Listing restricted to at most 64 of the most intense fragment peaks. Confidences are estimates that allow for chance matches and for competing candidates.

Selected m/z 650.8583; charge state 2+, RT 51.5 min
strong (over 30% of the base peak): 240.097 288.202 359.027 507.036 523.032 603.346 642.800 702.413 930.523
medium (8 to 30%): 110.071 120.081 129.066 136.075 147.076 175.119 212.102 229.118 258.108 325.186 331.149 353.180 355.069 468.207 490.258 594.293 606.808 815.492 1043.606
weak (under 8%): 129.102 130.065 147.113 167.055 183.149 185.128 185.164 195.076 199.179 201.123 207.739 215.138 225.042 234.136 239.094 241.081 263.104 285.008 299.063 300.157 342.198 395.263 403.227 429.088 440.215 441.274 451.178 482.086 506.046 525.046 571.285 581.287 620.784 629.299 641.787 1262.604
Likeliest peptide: EQIDLVISDLR, probability 99%
Molecular formula: C56H97N15O20; Theoretical neutral mass: 1299.7034 Da; Precursor mass error: -1.1 ppm; Explained intensity: 45%; Cleavages seen: 9 of 10; Neutral mass: 1299.702 Da; Stretches of unproven order: E1-Q2
Assignments: 175.12 = y1; 288.20 = y2; 403.23 = y3; 490.26 = y4; 603.35 = y5; 702.41 = y6; 815.49 = y7; 930.52 = y8; 1043.61 = y9; 258.11 = b2; 240.10 = b2-H2O; 241.08 = b2-NH3; 353.18 = b3-H2O; 468.21 = b4-H2O; 581.29 = b5-H2O; 201.12 = internal IS; 229.12 = internal ID; 342.20 = internal IDL

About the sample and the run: Protease: trypsin. Instrument: Q Exactive, HCD.